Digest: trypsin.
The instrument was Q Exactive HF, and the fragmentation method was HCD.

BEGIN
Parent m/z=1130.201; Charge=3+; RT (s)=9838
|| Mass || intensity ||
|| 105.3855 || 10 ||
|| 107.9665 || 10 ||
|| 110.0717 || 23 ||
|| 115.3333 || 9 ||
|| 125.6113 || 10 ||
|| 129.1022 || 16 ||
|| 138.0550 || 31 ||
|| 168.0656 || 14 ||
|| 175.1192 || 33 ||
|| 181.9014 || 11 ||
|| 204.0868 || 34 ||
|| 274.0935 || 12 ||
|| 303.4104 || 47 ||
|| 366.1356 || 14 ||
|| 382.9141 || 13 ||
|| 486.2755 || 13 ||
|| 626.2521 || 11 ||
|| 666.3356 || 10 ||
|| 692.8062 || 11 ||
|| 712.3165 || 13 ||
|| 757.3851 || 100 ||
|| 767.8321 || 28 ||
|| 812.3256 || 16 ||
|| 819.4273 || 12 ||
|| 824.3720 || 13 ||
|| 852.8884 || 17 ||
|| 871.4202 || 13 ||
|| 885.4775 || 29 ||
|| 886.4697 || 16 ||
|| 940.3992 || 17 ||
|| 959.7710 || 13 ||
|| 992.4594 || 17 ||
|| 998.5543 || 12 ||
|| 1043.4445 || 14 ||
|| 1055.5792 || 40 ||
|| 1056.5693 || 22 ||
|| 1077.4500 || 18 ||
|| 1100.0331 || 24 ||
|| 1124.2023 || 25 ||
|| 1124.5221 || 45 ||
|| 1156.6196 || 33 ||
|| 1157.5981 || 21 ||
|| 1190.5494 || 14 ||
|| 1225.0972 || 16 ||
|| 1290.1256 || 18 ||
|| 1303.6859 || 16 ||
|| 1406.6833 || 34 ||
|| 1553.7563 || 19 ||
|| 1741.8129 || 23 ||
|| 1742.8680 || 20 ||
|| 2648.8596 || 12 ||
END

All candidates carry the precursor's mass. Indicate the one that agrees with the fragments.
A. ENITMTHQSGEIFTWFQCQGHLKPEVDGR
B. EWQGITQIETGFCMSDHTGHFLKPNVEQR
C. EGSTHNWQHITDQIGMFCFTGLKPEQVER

Choice C (EGSTHNWQHITDQIGMFCFTGLKPEQVER).

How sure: 99%
Labelled peaks: {"110.07": "imm H", "175.12": "y1", "626.25": "b6", "757.39": "y6", "767.83": "b13^2", "812.33": "b7", "824.37": "b14^2", "852.89": "b15^2", "871.42": "y15^2", "885.48": "y7", "940.40": "b8", "998.55": "y8", "1043.44": "b18^2", "1055.58": "y9", "1077.45": "b9", "1100.03": "y19^2", "1124.20": "p-18^3", "1124.52": "p-17^3", "1156.62": "y10", "1190.55": "b10", "1225.10": "y21^2", "1303.69": "y11", "1406.68": "y12", "1553.76": "y13", "1741.81": "y15"}